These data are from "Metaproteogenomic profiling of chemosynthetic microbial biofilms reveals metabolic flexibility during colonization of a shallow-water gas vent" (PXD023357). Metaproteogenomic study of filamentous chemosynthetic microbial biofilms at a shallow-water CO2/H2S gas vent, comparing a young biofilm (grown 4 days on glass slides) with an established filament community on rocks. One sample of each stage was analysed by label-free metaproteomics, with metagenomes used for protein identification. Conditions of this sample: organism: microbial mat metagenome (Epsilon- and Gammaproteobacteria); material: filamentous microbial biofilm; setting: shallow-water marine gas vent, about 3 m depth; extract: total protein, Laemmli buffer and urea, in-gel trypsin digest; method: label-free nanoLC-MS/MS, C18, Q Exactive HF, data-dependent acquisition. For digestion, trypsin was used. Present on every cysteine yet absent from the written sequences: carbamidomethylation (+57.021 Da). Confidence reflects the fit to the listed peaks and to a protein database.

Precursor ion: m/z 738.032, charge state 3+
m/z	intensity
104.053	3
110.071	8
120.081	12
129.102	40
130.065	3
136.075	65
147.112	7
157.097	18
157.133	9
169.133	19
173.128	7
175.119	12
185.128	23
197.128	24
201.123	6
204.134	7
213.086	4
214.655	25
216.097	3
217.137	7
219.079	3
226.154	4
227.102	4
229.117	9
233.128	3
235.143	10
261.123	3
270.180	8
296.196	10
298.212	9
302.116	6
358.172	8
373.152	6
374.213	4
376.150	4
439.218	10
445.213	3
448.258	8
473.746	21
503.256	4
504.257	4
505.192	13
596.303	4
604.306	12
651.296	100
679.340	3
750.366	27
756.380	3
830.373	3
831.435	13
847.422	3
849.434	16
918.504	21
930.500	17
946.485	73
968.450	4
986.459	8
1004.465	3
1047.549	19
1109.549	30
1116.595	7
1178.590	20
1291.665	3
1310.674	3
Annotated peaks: y_1 +K at 147.112, y_3 +YE at 439.218, y_5 +PD at 651.296, y_6 +V at 750.366, y_7 +V at 849.434, y_8 +P at 946.485, y_8(2+) at 473.746, y_9 +Y at 1109.549, b_2 +GV at 157.097, b_3 +L at 270.180, b_9 at 756.380, b_11 +M[Oxidation]T at 1004.465, b_7-H2O at 596.303, b_11-H2O at 986.459, a_2 at 129.102, internal PV-CO at 169.133, internal TV-CO at 173.128, internal PV at 197.128, internal TV at 201.123, internal PD at 213.086, internal AM[Oxidation] at 219.079, internal LN[Deamidated] at 229.117, internal YP-CO at 233.128, internal YP at 261.123, internal PVV at 296.196, internal PDY at 376.150, internal PDYE at 505.192, Imm-M at 104.053, Imm-Y at 136.075
Peptide matches:
  GVLN[Deamidated]GTAAAM[Oxidation]TVYPVVPDYEK 95%
Theoretical neutral mass: 2211.0769 Da
Matched intensity: 64%
Bond coverage: 11 of 20
Measured neutral mass: 2211.074 Da